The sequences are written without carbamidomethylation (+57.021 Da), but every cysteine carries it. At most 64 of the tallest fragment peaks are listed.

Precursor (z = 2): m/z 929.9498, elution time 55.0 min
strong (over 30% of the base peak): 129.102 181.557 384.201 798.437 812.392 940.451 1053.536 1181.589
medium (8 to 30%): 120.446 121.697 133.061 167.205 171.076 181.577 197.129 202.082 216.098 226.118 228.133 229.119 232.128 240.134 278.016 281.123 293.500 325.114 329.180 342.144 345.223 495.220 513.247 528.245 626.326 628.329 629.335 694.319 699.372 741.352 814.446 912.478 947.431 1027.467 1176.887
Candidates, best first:
1. VFHEIDAQLQSSNASVN, almost certain
PTMs: none; Matched intensity: 48%; Peptide ends: one end was not made by the enzyme
Fragment matches:
mz,ion
940.451,b8
1053.536,b9
1181.589,b10
812.392,b7
384.201,b3
741.352,b6
513.247,b4
133.061,y1
626.326,b5
495.220,internal HEID
202.082,internal SN
232.128,y2
329.180,internal LQS
229.119,internal ID
216.098,internal QS

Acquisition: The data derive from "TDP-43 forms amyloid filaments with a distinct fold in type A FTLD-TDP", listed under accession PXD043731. Species: Homo sapiens. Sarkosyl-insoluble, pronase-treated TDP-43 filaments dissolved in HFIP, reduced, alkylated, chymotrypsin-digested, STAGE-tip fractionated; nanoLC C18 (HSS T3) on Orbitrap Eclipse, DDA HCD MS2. Protease used: chymotrypsin. Instrument: Orbitrap Eclipse; fragmentation: HCD.